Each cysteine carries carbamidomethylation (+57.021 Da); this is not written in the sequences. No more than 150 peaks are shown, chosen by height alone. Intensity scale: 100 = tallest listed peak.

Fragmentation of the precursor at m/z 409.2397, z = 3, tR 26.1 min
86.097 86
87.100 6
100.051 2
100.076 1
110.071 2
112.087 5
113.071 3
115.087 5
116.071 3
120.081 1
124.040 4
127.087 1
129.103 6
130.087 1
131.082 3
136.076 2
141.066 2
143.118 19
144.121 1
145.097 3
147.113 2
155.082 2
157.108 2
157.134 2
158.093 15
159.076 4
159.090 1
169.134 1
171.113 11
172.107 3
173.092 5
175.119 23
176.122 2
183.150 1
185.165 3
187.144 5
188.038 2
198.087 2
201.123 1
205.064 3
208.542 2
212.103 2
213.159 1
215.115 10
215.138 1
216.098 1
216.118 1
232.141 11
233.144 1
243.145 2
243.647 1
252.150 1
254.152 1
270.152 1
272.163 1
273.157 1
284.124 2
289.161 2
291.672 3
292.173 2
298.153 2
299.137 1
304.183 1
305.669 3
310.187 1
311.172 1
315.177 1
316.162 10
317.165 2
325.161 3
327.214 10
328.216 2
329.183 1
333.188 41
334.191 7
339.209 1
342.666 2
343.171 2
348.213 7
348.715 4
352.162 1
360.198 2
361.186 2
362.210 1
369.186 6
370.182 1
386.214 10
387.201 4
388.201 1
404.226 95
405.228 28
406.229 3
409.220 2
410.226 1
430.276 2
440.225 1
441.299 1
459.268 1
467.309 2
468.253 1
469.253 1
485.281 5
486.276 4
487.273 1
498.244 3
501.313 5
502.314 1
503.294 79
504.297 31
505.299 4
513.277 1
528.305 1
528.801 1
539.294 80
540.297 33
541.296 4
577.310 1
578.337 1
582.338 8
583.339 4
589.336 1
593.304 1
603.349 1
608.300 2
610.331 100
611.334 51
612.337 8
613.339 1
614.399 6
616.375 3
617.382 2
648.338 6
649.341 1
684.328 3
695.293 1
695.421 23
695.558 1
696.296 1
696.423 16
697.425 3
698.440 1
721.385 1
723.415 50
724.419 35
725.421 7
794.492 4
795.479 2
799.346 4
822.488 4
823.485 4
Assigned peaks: 175.119 y1+, 232.141 y2+, 333.188 y3+, 404.226 y4+, 503.294 y5+, 252.150 y5++, 616.375 y6+, 528.305 y10++, 171.113 b2+, 327.214 b3+, 539.294 b5+, 270.152 b5++, 610.331 b6+, 305.669 b6++, 723.415 b7+, 362.210 b7++, 822.488 b8+, 157.108 y1-H2O+, 158.093 y1-NH3+, 215.115 y2-NH3+, 315.177 y3-H2O+, 316.162 y3-NH3+, 386.214 y4-H2O+, 387.201 y4-NH3+, 485.281 y5-H2O+, 243.145 y5-H2O++, 310.187 b3-NH3+, 593.304 b6-NH3+, 143.118 a2+, 582.338 a6+, 695.421 a7+, 794.492 a8+, 131.082 internal TG-CO, 141.066 internal TG-H2O, 145.097 internal AT-CO, 155.082 internal AT-H2O, 159.076 internal TG, 173.092 internal AT, 185.165 internal IV-CO, 213.159 internal IV, 254.152 internal VAT-H2O, 272.163 internal VAT, 284.124 internal PDA, 329.183 internal VATG, 369.186 internal RPD, 440.225 internal RPDA, 468.253 internal VRPD, 86.097 immonium L/I, 112.087 immonium R-NH3, 87.100 immonium L/I isotope, 144.121 a2+ isotope, 176.122 y1+ isotope, 216.118 y2-NH3+ isotope, 233.144 y2+ isotope, 243.647 y5-H2O++ isotope, 317.165 y3-NH3+ isotope, 328.216 b3+ isotope, 334.191 y3+ isotope, 388.201 y4-NH3+ isotope, 405.228 y4+ isotope, 406.229 y4+ 2nd isotope, 469.253 internal VRPD isotope, 504.297 y5+ isotope, 505.299 y5+ 2nd isotope, 528.801 y10++ isotope, 540.297 b5+ isotope, 541.296 b5+ 2nd isotope, 583.339 a6+ isotope, 611.334 b6+ isotope, 612.337 b6+ 2nd isotope, 613.339 b6+ 3rd isotope, 617.382 y6+ isotope, 696.423 a7+ isotope, 697.425 a7+ 2nd isotope, 724.419 b7+ isotope, 725.421 b7+ 2nd isotope, 823.485 b8+ isotope
Best match: AVRPDAIVATGR
Probability: 0.99
Close rivals: none
Mods: none; Elemental formula: C52H92N18O16; Calculated monoisotopic mass: 1224.6939 Da; Matched intensity: 87%; Cleavages seen: 9 of 11; Order not shown by the fragments: A1-V2, P4-D5

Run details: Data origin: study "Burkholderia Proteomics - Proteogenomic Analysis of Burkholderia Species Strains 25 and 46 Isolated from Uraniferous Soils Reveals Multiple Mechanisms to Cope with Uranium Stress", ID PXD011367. Sample origin: Burkholderia sp. H5.7(2011). Experimental condition: strain: SRS-46; genome: SAMN08567954; material: cells; treatment: untreated (no uranium); dose: 0 µM uranium; time: 1 day; medium: 4 M medium with 0.04% yeast extract. Proteolysis was carried out with trypsin. Instrument: Q Exactive.